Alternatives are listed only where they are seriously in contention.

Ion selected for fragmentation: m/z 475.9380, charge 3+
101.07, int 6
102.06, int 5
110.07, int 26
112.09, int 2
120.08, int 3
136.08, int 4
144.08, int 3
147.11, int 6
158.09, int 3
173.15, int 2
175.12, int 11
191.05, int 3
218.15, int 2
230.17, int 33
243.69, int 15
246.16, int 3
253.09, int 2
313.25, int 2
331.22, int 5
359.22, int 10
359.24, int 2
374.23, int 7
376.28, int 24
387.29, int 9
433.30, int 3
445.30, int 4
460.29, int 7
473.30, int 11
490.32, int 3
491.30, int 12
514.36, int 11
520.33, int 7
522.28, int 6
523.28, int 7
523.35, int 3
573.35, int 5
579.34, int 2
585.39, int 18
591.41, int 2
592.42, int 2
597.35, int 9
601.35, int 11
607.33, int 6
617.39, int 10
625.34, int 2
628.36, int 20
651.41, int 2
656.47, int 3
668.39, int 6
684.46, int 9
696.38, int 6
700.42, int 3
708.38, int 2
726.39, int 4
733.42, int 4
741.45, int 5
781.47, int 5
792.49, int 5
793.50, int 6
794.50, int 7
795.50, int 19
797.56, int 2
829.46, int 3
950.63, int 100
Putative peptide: [TMT6plex]-GSVQVEHTLAR
Estimated probability: 0.99
Alternative assignments: n/a
Elemental formula: C58[13C]4H105N18[15N]O19
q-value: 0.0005
Protein: Isocitrate lyase (iclB, Q0K9J7)
Location: 37-47
Organism: Cupriavidus necator
Fragment matches: 230.17 intact tag | 110.07 imm(H) | 473.30 b3 | 601.35 b4 | 175.12 y1 | 597.35 y5 | 374.23 b2 | 460.29 y4 | 101.07 imm(Q) | 102.06 imm(E) | 726.39 y6 | 445.30 a3 | 246.16 y2 | 700.42 b5 | 158.09 y1-NH3 | 829.46 b6 | 579.34 y5-H2O | 708.38 y6-H2O | 112.09 imm(R-NH3) | 359.24 y3

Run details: Species: Cupriavidus necator H16. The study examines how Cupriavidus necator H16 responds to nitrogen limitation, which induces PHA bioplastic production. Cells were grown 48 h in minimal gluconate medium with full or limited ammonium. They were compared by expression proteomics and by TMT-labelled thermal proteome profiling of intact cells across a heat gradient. Sample details: strain: H16; material: cells. Digestion of the proteins employed trypsin. Note that the instrument was Q Exactive. Multiply charged fragments may be listed at their singly charged m/z, since the data were charge-deconvoluted.